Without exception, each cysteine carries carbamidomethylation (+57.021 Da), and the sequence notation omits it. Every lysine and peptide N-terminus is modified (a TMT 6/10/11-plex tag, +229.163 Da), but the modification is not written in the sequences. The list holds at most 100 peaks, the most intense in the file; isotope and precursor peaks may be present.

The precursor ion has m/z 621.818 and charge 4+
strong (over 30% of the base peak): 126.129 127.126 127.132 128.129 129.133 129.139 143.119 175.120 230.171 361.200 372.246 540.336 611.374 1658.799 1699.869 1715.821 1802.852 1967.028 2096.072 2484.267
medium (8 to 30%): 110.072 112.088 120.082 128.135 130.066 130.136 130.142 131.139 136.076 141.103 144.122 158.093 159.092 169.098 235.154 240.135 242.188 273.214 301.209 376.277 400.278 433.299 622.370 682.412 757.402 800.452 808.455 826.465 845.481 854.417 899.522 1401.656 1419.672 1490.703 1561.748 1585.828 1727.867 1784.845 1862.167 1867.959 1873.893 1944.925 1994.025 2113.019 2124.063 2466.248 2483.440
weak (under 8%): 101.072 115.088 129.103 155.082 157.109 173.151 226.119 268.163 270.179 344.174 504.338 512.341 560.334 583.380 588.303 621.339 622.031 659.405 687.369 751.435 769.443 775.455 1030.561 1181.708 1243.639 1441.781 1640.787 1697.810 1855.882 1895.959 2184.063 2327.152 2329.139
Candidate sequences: none found
Precursor neutral mass: 2483.243 Da

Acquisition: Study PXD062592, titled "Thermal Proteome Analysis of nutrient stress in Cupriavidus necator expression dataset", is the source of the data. The sample was sourced from Cupriavidus necator H16. The study examines how Cupriavidus necator H16 responds to nitrogen limitation, which induces PHA bioplastic production. Cells were grown 48 h in minimal gluconate medium with full or limited ammonium. They were compared by expression proteomics and by TMT-labelled thermal proteome profiling of intact cells across a heat gradient. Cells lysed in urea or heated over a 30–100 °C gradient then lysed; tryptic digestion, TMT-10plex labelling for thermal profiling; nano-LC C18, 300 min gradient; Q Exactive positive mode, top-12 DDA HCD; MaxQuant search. Peptides were produced with trypsin as the protease. Analysis was carried out on Q Exactive. The peak lists were processed by MaxQuant, which moves fragments of known charge to their 1+ m/z.